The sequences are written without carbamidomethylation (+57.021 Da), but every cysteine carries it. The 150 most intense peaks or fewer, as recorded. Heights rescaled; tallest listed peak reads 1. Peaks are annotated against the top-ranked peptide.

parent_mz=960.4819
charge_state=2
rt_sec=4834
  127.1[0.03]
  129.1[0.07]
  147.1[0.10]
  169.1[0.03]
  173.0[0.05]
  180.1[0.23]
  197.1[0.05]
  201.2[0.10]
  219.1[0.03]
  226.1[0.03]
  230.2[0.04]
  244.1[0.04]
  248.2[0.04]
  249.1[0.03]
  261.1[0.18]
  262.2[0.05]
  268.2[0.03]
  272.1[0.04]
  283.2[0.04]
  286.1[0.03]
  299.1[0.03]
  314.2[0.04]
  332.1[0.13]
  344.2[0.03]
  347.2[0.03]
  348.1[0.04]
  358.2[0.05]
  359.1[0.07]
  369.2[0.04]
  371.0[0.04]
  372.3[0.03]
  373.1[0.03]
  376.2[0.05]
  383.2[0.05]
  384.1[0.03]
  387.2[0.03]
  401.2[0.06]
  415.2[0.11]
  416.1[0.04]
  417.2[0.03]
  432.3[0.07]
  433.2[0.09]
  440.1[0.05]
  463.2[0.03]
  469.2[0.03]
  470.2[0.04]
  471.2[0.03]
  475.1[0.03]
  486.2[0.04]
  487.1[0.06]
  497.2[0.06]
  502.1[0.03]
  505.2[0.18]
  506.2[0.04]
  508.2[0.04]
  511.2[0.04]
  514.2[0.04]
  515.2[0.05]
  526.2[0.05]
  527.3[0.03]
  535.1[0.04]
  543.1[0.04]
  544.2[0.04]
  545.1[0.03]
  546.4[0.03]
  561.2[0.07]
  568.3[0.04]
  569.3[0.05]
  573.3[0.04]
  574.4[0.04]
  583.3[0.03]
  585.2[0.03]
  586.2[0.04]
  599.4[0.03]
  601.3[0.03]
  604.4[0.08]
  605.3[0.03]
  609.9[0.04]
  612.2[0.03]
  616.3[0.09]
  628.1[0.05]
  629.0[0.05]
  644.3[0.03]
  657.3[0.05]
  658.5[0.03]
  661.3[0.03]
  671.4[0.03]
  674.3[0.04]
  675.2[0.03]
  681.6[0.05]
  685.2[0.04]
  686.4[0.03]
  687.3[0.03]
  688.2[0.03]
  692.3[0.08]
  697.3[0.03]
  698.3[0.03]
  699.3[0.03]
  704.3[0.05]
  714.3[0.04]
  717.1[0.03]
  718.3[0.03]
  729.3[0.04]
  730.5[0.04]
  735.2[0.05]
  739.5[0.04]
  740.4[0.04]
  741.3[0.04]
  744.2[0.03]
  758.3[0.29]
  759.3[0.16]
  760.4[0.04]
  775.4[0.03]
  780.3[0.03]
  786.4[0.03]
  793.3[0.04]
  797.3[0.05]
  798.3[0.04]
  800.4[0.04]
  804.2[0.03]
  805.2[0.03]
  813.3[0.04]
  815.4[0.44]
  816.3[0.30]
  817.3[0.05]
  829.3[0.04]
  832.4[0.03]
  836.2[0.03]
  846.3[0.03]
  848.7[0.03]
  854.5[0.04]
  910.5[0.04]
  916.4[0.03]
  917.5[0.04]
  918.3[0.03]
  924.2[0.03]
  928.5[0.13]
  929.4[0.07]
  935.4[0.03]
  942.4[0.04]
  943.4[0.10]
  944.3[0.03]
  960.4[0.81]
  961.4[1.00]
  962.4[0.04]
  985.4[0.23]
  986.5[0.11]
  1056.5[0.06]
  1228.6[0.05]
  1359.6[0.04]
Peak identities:
y1 147.1
y2 248.2
y3 376.2
y4 505.2
y5 604.4
y6 661.3
y7 758.3
y8 815.4
y9 928.5
y10 985.4
y11 1056.5
y13 1228.6
y14 1359.6
b2 261.1
b3 332.1
b4 433.2
b5 561.2
b6 692.3
b7 793.3
b9 935.4
y3-H2O 358.2
y3-NH3 359.1
y6-NH3 644.3
b3-H2O 314.2
b4-H2O 415.2
b5-H2O 543.1
b6-H2O 674.3
b7-H2O 775.4
b8-H2O 846.3
b9-H2O 917.5
b4-H2O 13C 416.1
y4 13C 506.2
y5 13C 605.3
y7 13C 759.3
y8 13C 816.3
y9 13C 929.4
y10 13C 986.5
Putative peptide: LM[+15.9949]ATQMTAAGLGPGVEQTK
Assignment confidence: 0.99
Modifications: oxidation on M2 | Precursor mass error: +0.0 ppm | Bond coverage: 17 of 18 | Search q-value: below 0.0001 | Species: Mus musculus | Observed mass: 1918.949 Da

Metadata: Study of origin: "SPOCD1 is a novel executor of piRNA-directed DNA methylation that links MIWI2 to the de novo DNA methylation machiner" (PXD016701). Organism of origin: Mus musculus. Recorded for this sample: material: foetal testis; time: embryonic day 16.5; genotype: Spocd1 HA-tagged (Spocd1HA/+); treatment: benzonase; extract: anti-HA immunoprecipitation. Proteolysis: trypsin. Precursors were fragmented using HCD; instrument: Orbitrap Fusion Lumos. MS2 resolution: low (0.5 m/z tolerance).